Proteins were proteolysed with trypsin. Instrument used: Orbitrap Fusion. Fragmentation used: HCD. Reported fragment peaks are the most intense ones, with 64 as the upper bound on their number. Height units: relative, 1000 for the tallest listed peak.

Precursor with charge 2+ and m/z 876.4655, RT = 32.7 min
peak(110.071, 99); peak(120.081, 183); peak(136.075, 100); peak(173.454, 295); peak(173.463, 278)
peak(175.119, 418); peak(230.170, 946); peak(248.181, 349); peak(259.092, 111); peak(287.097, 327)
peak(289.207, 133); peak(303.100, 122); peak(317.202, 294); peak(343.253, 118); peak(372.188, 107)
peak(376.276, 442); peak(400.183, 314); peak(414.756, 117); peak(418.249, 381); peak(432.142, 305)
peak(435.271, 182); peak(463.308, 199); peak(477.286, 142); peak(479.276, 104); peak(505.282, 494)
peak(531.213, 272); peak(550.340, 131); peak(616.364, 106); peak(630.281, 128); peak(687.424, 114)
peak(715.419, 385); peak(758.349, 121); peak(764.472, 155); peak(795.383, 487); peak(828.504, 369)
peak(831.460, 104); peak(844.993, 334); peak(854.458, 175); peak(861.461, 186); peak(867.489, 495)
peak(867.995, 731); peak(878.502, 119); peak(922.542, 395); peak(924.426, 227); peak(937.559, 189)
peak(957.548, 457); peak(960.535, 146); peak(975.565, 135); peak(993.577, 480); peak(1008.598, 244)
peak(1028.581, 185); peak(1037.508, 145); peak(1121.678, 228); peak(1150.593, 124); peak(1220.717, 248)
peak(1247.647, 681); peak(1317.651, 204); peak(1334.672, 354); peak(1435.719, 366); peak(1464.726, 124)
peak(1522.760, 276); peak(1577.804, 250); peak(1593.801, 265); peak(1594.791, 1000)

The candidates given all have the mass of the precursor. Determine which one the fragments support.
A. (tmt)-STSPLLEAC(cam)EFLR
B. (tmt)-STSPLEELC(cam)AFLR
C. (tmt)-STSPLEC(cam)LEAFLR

Option A: (tmt)-STSPLLEAC(cam)EFLR. Compare the matched b and y ions: 19 for A, 14 for B and 14 for C.

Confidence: almost certain, 99%
Annotated peaks: 120.081 [imm(F)]; 175.119 [y1]; 230.170 [cleaved tag]; 289.207 [a1]; 317.202 [b1]; 418.249 [b2]; 435.271 [y3]; 477.286 [a3]; 505.282 [b3]; 687.424 [a5]; 715.419 [b5]; 795.383 [y6]; 828.504 [b6]; 924.426 [y7]; 957.548 [b7]; 1028.581 [b8]; 1037.508 [y8]; 1150.593 [y9]; 1247.647 [y10]; 1317.651 [b10]; 1334.672 [y11]; 1435.719 [y12]; 1464.726 [b11]; 1577.804 [b12]